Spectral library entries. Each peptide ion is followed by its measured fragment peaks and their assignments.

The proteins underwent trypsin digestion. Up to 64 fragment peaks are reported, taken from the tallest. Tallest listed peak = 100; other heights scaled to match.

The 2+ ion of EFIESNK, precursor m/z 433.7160
84.048 2
86.099 35
120.081 10 immonium F
129.102 6 y1-H2O
147.111 2 y1
186.088 4
207.114 4
215.138 3 int(IE-CO)
226.118 6
231.111 28
233.169 3
235.108 4
242.146 2
243.135 13 int(IE)
244.124 4
249.122 26 a2
259.107 9 b2-H2O
261.155 12 y2
269.125 2
276.163 6
277.118 6 b2
313.150 3
318.149 2
331.164 5 y3-NH3
344.197 14
348.187 55 y3
361.186 3
372.192 21 b3-H2O
398.591 3
409.224 4
416.204 3
424.191 2
439.241 3
441.222 2
442.188 4
442.210 3
459.222 32 y4-H2O
460.209 5 y4-NH3
477.231 100 y4
496.253 11
497.219 3
501.241 4 b4-H2O
531.290 6
590.313 12
590.315 59 y5
611.269 2
611.287 3
614.330 2
624.304 5
625.276 3
625.302 8
625.324 4
632.338 8
632.359 2
680.313 2
681.305 3
719.360 7
720.379 2
735.342 2
736.333 5
737.389 3 y6
848.428 5
866.446 12
1148.727 2
Probability correct: 0.99

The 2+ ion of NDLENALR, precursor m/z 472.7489
86.107 70
87.064 19
88.050 27
120.092 17
136.087 25
158.102 31
167.059 17
175.124 70
184.091 19
185.068 27
201.132 27
202.088 44
211.124 20
226.091 21
230.086 36
239.110 20
243.149 15
252.102 17
271.184 25
288.211 27
297.124 32
298.150 10
299.177 27
305.163 17
309.120 21
315.144 29
342.221 15
343.160 15 b3
357.195 15
359.247 32 y3
359.265 10
365.195 23
428.226 12
439.219 12
456.252 27 y4-NH3
456.276 17
484.244 7
525.243 9
567.264 13
567.297 6
584.310 46 y5-H2O
602.291 9
602.321 100 y5
602.344 55
611.293 6
656.364 6
685.322 8
701.440 6
702.432 8
712.387 6
713.420 6
714.393 25
715.394 53
715.421 49 y6
725.407 7
760.460 7
813.444 7
825.385 8
830.438 19 y7
840.406 21
840.449 14
Probability correct: 0.90